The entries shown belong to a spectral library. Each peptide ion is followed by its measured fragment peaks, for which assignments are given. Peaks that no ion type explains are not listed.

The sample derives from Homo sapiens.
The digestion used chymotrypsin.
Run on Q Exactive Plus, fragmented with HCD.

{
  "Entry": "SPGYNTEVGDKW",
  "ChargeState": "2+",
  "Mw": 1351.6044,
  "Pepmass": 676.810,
  "peakList": [[102.055, 24, "Imm-E"], [136.075, 63, "Imm-Y"], [157.097, 100, "a2"], [159.091, 22, "Imm-W"], [185.091, 66, "b2"], [205.096, 32, "y1"], [242.113, 58, "b3"], [333.190, 35, "y2"], [377.182, 45, "a4"], [405.175, 20, "b4"], [505.238, 60, "y4"], [604.304, 35, "y5"], [633.292, 68, "y11^2"], [733.346, 21, "y6"], [834.388, 27, "y7"], [948.432, 58, "y8"], [1020.414, 19, "b10"], [1111.492, 22, "y9"], [1168.533, 53, "y10"]]
}
Posterior probability: 0.99

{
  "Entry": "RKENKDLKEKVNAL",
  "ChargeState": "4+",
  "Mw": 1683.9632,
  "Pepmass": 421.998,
  "peakList": [[132.102, 85, "y1"], [203.139, 16, "y2"], [320.184, 7, "b5-17^2"], [328.695, 37, "b5^2"], [338.201, 19, "b8^3"], [377.204, 56, "b6-18^2"], [377.695, 28, "b6-17^2"], [386.209, 100, "b6^2"], [399.223, 9, "y4-17"], [401.242, 7, "y7^2"], [414.245, 14, "b3"], [417.744, 9, "parent-17^4"], [442.751, 16, "b7^2"], [456.937, 12, "b11^3"], [457.786, 22, "y8^2"], [494.951, 20, "b12^3"], [498.284, 12, "b8-17^2"], [506.796, 11, "b8^2"], [518.630, 63, "b13^3"], [528.286, 12, "b4"], [571.317, 10, "b9^2"], [635.371, 8, "b10^2"], [673.391, 19, "y6"], [675.889, 11, "b11-18^2"], [684.900, 13, "b11^2"], [771.410, 11, "b6"]]
}
Posterior probability: 0.99

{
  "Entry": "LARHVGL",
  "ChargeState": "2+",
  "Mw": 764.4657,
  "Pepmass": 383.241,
  "peakList": [[110.071, 61, "Imm-H"], [112.087, 5, "Imm-R-17"], [132.102, 27, "y1"], [157.133, 11, "a2"], [167.118, 4, "b2-18"], [171.112, 5, "y2-18"], [185.128, 7, "b2"], [189.123, 32, "y2"], [239.648, 25, "b4^2"], [288.191, 5, "y3"], [289.181, 15, "b5^2"], [317.692, 31, "b6^2"], [326.697, 19, "y6^2"], [341.229, 32, "b3"], [425.250, 6, "y4"], [450.290, 10, "a4"], [461.261, 5, "b4-17"], [478.288, 100, "b4"], [549.361, 11, "a5"], [577.358, 19, "b5"], [581.353, 18, "y5"], [617.348, 5, "b6-17"], [634.379, 13, "b6"], [652.389, 42, "y6"]]
}
Posterior probability: 0.99